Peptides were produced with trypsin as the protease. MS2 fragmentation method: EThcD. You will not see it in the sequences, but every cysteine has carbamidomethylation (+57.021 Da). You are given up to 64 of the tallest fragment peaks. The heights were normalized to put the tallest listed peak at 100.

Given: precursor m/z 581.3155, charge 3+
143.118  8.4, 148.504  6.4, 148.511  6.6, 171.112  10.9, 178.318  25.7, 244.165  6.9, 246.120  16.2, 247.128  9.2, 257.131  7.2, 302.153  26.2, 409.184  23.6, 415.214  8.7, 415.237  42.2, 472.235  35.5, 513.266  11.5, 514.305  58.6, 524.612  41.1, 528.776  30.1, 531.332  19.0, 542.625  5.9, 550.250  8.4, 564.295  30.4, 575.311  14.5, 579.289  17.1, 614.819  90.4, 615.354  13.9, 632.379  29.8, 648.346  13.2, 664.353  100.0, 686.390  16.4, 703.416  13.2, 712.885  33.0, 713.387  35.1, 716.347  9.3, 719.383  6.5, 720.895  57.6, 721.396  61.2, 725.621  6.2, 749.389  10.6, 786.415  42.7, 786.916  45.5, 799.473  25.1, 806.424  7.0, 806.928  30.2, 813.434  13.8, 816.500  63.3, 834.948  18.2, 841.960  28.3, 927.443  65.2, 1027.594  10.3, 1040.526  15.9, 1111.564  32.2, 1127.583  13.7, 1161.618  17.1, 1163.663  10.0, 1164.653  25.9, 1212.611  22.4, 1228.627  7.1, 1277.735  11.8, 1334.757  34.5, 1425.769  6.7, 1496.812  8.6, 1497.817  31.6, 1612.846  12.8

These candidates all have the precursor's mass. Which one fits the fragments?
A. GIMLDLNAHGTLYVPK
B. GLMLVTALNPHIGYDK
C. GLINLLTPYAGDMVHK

B, peptide GLMLVTALNPHIGYDK.

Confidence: almost certain, 99%
Peaks accounted for:
mz,ion
415.214,y7++
472.235,y8++
528.776,y9++
1127.583,y10
564.295,y10++
1228.627,y11
614.819,y11++
664.353,y12++
720.895,y13++
786.415,y14++
524.612,y14+++
246.120,z2
409.184,z3
579.289,z5
716.347,z6
927.443,z8
1040.526,z9
1111.564,z10
1212.611,z11
712.885,z13++
834.948,z15++
171.112,b2
302.153,b3
415.237,b4
514.305,b5
615.354,b6
686.390,b7
799.473,b8
531.332,c5
632.379,c6
703.416,c7
816.500,c8
1027.594,c10
1164.653,c11
1277.735,c12
1334.757,c13
1497.817,c14
1612.846,c15
806.928,c15++
247.128,z2+H
1425.769,z13+H
1496.812,c14-H
143.118,a2
575.311,p-H2O+++
713.387,z13++ isotope
721.396,y13++ isotope
786.916,y14++ isotope